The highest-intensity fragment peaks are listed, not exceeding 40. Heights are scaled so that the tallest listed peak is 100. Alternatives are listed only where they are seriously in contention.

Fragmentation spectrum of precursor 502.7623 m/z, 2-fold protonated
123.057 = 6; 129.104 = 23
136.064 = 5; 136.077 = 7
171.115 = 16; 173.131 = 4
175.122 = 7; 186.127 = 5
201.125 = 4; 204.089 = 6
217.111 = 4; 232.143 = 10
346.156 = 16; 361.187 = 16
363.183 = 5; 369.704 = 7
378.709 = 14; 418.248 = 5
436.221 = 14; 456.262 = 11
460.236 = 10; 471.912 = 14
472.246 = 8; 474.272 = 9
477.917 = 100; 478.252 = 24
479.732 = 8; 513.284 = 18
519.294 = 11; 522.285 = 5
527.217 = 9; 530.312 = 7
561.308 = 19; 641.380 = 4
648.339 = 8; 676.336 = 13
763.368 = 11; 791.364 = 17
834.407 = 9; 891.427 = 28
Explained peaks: 175.122 (y1) | 418.248 (y4) | 519.294 (y5) | 648.339 (y6) | 763.368 (y7) | 834.407 (y8) | 891.427 (y9) | 171.115 (b2)
Likeliest peptide: IGADETATAR 99%
Formula: C40H69N13O17
Calculated monoisotopic mass: 1003.4934 Da
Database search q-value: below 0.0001
Species: Leuconostoc gelidum

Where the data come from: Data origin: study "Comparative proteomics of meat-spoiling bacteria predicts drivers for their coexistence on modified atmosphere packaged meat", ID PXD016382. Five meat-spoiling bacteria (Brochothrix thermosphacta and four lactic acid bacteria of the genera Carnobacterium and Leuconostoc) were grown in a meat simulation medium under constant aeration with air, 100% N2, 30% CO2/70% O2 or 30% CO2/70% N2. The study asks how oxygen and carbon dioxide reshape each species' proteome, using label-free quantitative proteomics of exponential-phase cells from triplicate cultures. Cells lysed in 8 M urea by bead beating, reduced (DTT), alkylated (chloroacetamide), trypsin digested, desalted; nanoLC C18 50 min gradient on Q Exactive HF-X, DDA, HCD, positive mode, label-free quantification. Experimental condition: material: bacterial cells; medium: meat simulation medium; time: exponential growth phase. Digestion: trypsin. The spectra come from Q Exactive HF-X, and fragmentation was by HCD.